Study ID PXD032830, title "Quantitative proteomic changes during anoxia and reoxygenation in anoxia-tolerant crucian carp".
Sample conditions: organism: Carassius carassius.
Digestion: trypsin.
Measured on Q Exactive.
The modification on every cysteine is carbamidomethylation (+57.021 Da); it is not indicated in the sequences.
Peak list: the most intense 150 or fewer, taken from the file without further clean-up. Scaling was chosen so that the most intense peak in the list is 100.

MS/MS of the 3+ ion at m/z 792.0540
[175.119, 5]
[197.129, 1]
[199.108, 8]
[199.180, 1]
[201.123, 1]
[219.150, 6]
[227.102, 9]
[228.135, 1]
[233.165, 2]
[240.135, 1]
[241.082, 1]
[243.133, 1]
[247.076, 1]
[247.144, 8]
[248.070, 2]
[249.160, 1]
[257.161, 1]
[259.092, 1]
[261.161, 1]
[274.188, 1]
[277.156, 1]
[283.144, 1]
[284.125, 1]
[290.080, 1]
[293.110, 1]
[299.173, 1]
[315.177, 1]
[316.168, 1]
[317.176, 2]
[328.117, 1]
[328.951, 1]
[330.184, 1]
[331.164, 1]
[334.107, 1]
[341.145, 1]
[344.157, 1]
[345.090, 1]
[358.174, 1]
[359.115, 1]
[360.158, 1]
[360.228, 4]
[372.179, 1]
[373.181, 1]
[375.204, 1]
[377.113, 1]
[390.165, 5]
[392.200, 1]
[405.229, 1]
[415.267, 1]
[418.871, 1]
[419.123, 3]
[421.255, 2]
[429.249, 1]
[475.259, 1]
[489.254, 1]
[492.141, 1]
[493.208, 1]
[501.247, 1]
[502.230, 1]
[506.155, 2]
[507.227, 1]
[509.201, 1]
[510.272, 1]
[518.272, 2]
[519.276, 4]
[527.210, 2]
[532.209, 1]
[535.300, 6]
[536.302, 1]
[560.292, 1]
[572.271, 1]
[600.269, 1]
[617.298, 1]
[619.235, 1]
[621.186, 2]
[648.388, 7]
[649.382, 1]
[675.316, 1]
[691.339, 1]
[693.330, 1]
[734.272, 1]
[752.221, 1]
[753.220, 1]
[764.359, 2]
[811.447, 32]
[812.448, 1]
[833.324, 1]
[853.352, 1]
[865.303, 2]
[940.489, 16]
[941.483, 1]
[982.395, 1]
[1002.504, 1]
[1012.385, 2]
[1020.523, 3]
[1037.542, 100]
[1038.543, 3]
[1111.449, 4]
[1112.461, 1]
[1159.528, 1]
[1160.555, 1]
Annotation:
m/z 175.119: y1
m/z 274.188: y2
m/z 421.255: y3
m/z 535.300: y4
m/z 648.388: y5
m/z 811.447: y6
m/z 940.489: y7
m/z 1037.542: y8
m/z 519.276: y8++
m/z 247.144: b2
m/z 360.228: b3
m/z 693.330: b6
m/z 853.352: b7
m/z 982.395: b8
m/z 1111.449: b9
m/z 257.161: y2-NH3
m/z 518.272: y4-NH3
m/z 1020.523: y8-NH3
m/z 510.272: y8-H2O++
m/z 675.316: b6-H2O
m/z 219.150: a2
m/z 199.108: int(PE-CO)
m/z 227.102: int(PE)
m/z 228.135: int(LN)
m/z 233.165: int(FI-CO)
m/z 241.082: int(EE-H2O)
m/z 243.133: int(EL)
m/z 247.076: int(MD)
m/z 248.070: int(SC)
m/z 249.160: int(YL-CO)
m/z 259.092: int(EE)
m/z 261.161: int(FI)
m/z 277.156: int(YL)
m/z 290.080: int(CE)
m/z 334.107: int(MDS)
m/z 360.158: int(IMD)
m/z 372.179: int(EEL)
m/z 375.204: int(LNF)
m/z 377.113: int(SCE)
m/z 390.165: int(PEY)
m/z 392.200: int(FIM)
m/z 419.123: int(CEE)
m/z 492.141: int(DSCE)
m/z 506.155: int(SCEE)
m/z 507.227: int(FIMD)
m/z 532.209: int(CEEL)
m/z 617.298: int(PEYLN)
m/z 764.359: int(PEYLNF)
m/z 536.302: y4 isotope
m/z 812.448: y6 isotope
m/z 1038.543: y8 isotope
m/z 1112.461: b9 isotope
Possible identities:
  VFIMDSCEELIPEYLNFVR (prob. 0.99)
Modifications: only the fixed ones | Molecular formula: C108H164N24O32S2 | Monoisotopic mass: 2373.1385 Da | Precursor error: +0.7 ppm | Share of listed intensity explained: 88% | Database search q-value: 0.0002 | Measured neutral mass: 2373.140 Da | Residues the ladder does not order: V1-F2, M4-S6